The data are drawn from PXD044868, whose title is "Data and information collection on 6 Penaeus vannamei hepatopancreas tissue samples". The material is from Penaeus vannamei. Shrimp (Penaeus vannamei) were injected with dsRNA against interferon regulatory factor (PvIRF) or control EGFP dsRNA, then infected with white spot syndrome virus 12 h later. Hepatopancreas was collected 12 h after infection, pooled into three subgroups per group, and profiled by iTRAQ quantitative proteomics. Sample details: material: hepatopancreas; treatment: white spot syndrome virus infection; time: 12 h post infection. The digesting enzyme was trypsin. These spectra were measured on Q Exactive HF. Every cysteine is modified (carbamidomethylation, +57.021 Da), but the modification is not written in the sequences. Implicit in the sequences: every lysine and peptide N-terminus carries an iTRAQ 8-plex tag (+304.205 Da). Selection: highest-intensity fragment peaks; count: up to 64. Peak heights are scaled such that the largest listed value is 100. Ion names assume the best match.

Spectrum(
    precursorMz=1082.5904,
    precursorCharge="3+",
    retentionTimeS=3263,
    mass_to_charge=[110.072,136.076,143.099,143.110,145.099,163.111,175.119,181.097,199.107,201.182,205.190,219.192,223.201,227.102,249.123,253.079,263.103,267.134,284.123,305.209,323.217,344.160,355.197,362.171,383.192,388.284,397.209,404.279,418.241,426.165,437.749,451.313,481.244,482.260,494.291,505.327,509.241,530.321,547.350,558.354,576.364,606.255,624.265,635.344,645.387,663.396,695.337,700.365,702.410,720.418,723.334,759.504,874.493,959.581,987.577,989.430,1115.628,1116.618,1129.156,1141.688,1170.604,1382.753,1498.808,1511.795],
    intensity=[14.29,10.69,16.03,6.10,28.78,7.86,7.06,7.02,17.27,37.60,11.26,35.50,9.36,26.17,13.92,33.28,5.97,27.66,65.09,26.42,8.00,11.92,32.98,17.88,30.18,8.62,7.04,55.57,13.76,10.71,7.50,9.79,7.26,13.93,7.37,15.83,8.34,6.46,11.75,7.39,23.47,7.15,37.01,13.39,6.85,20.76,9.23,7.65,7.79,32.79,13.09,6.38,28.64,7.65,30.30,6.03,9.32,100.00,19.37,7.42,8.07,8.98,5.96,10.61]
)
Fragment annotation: 267.134 -> y2 | 404.279 -> b1 | 505.327 -> b2 | 576.364 -> b3 | 663.396 -> b4 | 720.418 -> b5 | 874.493 -> b7 | 987.577 -> b8 | 1116.618 -> b9 | 1498.808 -> b13 | 1129.156 -> b17++ | 249.123 -> y2-H2O | 558.354 -> b3-H2O | 645.387 -> b4-H2O | 702.410 -> b5-H2O | 959.581 -> a8 | 284.123 -> internal-PEG | 344.160 -> internal-PTY-H2O | 362.171 -> internal-PTY | 383.192 -> internal-PEGV | 397.209 -> internal-PGLE | 426.165 -> internal-YFD | 482.260 -> internal-PEGVV | 509.241 -> internal-PTYF | 624.265 -> internal-PTYFD | 723.334 -> internal-PTYFDV | 759.504 -> internal-VINK | 136.076 -> Imm-Y | 305.209 -> tag ion
Call: VTASGPGLEPEGVVINKPTYFDVFT, 0.90
Mods: only the fixed ones
Chemical formula: C136[13C]14H233N33[15N]2O44
Monoisotopic mass: 3244.7481 Da
Precursor mass error: +0.4 ppm
Intensity explained: 59%
Bonds covered: 11 of 24
Measured neutral mass: 3244.749 Da
Peptide ends: one end was not made by the enzyme
Order taken from the database: P6-G7, P10-V13, V14-K17, P18-V23, F24-T25